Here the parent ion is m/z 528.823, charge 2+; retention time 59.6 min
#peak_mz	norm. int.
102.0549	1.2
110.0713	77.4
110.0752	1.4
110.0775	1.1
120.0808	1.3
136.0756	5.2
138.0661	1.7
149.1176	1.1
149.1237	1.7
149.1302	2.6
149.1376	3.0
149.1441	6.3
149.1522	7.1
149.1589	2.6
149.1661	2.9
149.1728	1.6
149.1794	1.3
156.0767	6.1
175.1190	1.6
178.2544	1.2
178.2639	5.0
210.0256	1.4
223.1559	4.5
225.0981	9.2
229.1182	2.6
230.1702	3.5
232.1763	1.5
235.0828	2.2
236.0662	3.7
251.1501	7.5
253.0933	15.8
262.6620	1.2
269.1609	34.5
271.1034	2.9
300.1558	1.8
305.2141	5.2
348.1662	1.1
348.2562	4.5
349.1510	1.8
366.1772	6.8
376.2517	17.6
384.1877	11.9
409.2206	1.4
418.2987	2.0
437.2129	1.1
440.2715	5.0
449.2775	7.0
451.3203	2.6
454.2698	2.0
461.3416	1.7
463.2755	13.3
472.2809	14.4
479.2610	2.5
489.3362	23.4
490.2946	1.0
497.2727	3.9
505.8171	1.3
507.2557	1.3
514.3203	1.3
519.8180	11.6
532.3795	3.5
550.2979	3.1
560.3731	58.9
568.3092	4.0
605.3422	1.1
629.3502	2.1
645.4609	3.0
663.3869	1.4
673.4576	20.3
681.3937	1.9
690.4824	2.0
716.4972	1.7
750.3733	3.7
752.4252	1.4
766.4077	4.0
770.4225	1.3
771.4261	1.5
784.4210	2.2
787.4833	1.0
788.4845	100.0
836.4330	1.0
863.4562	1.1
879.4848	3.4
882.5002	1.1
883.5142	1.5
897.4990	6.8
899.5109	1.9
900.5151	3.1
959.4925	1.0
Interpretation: [TMTpro]-ALAIDHL [likely, 80%]; alternatively [TMTpro]-ALALDHL [long shot, 15%]
These differ only by I and L, which have the same mass.
Fragment matches for the first candidate: {"b5": 788.4845, "imm. H": 110.0713, "b3": 560.3731, "y2": 269.1609, "b2": 489.3362, "b4": 673.4576, "b1": 376.2517, "int DH": 253.0933, "b6²⁺": 463.2755, "y3": 384.1877, "precursor-H2O²⁺": 519.8180, "int DH-CO": 225.0981, "y2-H2O": 251.1501, "y3-H2O": 366.1772, "intact tag": 305.2141, "a1": 348.2562, "y5": 568.3092, "y4": 497.2727, "a3": 532.3795, "y5-H2O": 550.2979, "a4": 645.4609, "int ID": 229.1182, "y4-H2O": 479.2610, "b6-H2O²⁺": 454.2698, "y6": 681.3937, "int AID": 300.1558, "a2": 461.3416, "y6-H2O": 663.3869, "int AIDH": 437.2129}

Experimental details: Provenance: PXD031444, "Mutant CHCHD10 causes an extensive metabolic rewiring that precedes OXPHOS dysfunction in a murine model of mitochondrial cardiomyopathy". The material is from Mus musculus. Conditions of this sample: material: heart. The enzyme used for digestion was trypsin. The mass spectrometer used was Orbitrap Fusion Lumos, with HCD as the fragmentation method.